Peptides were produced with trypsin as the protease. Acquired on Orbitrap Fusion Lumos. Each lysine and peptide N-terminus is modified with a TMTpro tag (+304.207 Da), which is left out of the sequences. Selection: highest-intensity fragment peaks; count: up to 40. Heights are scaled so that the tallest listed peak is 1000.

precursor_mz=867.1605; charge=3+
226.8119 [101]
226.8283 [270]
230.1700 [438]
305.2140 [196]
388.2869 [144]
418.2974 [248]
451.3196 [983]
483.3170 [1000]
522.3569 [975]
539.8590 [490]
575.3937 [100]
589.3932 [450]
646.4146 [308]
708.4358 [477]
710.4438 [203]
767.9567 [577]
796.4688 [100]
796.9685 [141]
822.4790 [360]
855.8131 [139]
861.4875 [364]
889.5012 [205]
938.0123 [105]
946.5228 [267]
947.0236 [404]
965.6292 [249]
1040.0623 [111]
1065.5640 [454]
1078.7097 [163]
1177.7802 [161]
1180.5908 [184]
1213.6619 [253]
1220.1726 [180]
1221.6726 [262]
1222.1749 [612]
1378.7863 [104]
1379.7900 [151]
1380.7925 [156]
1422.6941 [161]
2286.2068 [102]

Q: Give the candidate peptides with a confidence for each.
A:
1. LKDLVNQDGGENWAK (confidence 99%)

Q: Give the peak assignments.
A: 305.2140 -> intact tag, 418.2974 -> b1, 451.3196 -> y1, 483.3170 -> b3(2+), 522.3569 -> y2, 539.8590 -> b4(2+), 589.3932 -> b5(2+), 646.4146 -> b6(2+), 708.4358 -> y3, 710.4438 -> b7(2+), 767.9567 -> b8(2+), 796.4688 -> b9(2+), 796.9685 -> b9(2+)+i, 822.4790 -> y4, 861.4875 -> p-17(3+), 889.5012 -> b11(2+), 938.0123 -> b12-17(2+), 946.5228 -> b12(2+), 947.0236 -> b12(2+)+i, 965.6292 -> b3, 1065.5640 -> y7, 1078.7097 -> b4, 1177.7802 -> b5, 1180.5908 -> y8, 1422.6941 -> y10

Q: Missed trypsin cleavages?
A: No cut occurred after K2, so the count is 1.